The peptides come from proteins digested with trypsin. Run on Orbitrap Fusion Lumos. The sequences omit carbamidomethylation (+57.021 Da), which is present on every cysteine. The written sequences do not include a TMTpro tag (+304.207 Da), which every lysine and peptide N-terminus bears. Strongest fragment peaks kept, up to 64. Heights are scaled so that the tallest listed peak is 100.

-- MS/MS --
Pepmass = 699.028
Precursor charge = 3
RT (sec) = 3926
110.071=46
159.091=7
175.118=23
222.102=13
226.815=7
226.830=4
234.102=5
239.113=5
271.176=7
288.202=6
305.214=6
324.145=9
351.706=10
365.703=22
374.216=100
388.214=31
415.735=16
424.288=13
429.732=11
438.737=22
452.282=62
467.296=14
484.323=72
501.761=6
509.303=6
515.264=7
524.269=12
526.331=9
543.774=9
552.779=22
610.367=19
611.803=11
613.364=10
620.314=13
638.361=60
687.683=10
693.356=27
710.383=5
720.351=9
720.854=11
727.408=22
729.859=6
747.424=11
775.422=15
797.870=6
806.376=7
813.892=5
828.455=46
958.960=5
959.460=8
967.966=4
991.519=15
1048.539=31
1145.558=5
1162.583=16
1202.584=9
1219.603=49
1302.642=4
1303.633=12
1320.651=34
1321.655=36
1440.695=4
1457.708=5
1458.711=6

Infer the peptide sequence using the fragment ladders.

The precursor ion (m/z 699.028, charge 3+) has a neutral mass of 2094.062 Da.

y series (read from the C-terminus; start 19.018, water plus a proton):
y1 175.118: +156.100 = R
y2 288.202: +113.084 = L/I
y4 484.323: +196.121 = a mass that would fit P + V
y5 613.364: +129.041 = E
y6 727.408: +114.044 = N
y7 828.455: +101.047 = T
y8 991.519: +163.064 = Y
y9 1048.539: +57.020 = G
y10 1162.583: +114.044 = N
y11 1219.603: +57.020 = G
y12 1320.651: +101.048 = T
y13 1457.708: +137.057 = H
Last y ion to MH+: 637.36 = a mass that would fit F + W, after taking off the terminal +304.21

b series | from N-terminus | start H+ (1.007):
b1 452.282: +451.275 = F with the terminal +304.21
b2 638.361: +186.079 = W
b3 775.422: +137.061 = H

Putting the steps together: FWHTGNGYTNE<196.121>LR. This is not a full sequence. Leu and Ile weigh the same, so both are written L.

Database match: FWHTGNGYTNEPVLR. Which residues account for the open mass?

196.121 Da is PV, whose residues add up to 196.121.
Whole peptide: calculated 2094.061 Da, measured 2094.062.

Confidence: high, 99%
Fragment matches: 175.118 is y1+; 288.202 is y2+; 484.323 is y4+; 613.364 is y5+; 727.408 is y6+; 828.455 is y7+; 991.519 is y8+; 1048.539 is y9+; 1162.583 is y10+; 1219.603 is y11+; 1320.651 is y12+; 1457.708 is y13+; 452.282 is b1+; 638.361 is b2+; 775.422 is b3+; 388.214 is b3++; 438.737 is b4++; 524.269 is b6++; 552.779 is b7++; 806.376 is b11++; 271.176 is y2-NH3+; 467.296 is y4-NH3+; 710.383 is y6-NH3+; 1145.558 is y10-NH3+; 1202.584 is y11-NH3+; 1302.642 is y12-H2O+; 1303.633 is y12-NH3+; 1440.695 is y13-NH3+; 720.351 is y13-H2O++; 813.892 is y14-NH3++; 429.732 is b4-H2O++; 515.264 is b6-H2O++; 543.774 is b7-H2O++; 797.870 is b11-NH3++; 424.288 is a1+; 610.367 is a2+; 747.424 is a3+; 693.356 is precursor-NH3+++; 239.113 is internal HT; 324.145 is internal WH; 110.071 is imm. H; 159.091 is imm. W; 305.214 is cleaved tag; 720.854 is y13-H2O++ iso1; 1321.655 is y12+ iso1; 1458.711 is y13+ iso1